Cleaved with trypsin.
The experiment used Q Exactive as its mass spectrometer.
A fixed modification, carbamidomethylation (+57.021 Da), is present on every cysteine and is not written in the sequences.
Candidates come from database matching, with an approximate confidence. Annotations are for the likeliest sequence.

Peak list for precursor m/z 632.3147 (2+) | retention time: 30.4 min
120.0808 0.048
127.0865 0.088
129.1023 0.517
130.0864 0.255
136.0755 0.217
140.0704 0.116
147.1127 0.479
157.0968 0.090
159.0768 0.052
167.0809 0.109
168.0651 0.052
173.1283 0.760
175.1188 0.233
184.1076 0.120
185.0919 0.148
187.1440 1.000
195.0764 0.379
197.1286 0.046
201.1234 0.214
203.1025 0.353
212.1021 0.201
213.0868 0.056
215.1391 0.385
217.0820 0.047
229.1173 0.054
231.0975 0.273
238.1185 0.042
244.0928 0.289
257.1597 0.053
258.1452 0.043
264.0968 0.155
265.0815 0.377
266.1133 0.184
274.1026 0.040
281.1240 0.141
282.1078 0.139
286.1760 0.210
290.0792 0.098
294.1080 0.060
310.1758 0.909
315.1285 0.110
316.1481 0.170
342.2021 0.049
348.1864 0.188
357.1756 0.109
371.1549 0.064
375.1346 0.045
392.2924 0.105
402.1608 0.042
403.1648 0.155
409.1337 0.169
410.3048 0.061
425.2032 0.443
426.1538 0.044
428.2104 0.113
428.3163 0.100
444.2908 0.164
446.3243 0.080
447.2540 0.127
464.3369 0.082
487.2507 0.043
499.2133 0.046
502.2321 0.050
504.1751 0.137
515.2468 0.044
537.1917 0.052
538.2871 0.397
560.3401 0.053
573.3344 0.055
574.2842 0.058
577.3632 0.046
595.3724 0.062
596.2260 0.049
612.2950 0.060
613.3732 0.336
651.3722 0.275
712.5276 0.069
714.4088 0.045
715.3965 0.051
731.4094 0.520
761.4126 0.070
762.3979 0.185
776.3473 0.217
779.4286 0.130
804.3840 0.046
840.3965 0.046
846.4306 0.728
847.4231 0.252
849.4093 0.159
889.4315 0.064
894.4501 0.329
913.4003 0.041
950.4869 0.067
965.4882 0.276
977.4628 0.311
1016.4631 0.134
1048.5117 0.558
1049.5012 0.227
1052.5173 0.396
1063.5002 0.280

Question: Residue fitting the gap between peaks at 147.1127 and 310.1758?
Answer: A gap of 163.0631 fits tyrosine (Y), residue mass 163.0633.

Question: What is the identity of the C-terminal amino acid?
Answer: K, that is, lysine.

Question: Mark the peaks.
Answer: y1-H2O at 129.1023, y1-NH3 at 130.0864, imm(Y) at 136.0755, y1 at 147.1127, a2 at 184.1076, b2-NH3 at 195.0764, b2 at 212.1021, SAD internal at 274.1026, b3-H2O at 281.1240, b3-NH3 at 282.1078, y2 at 310.1758, ADQ internal at 315.1285, LID internal at 342.2021, DQL internal at 357.1756, PSAD internal at 371.1549, SADQ internal at 402.1608, y3 at 425.2032, ADQL internal at 428.2104, PSADQ internal at 499.2133, y4 at 538.2871, b6-NH3 at 596.2260, PSADQL internal at 612.2950, y5 at 651.3722, y6-H2O at 761.4126, y6-NH3 at 762.3979, y6 at 779.4286, y7 at 894.4501, y8 at 965.4882, y9 at 1052.5173

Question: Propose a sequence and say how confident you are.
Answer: NPSADQLIDYK - confident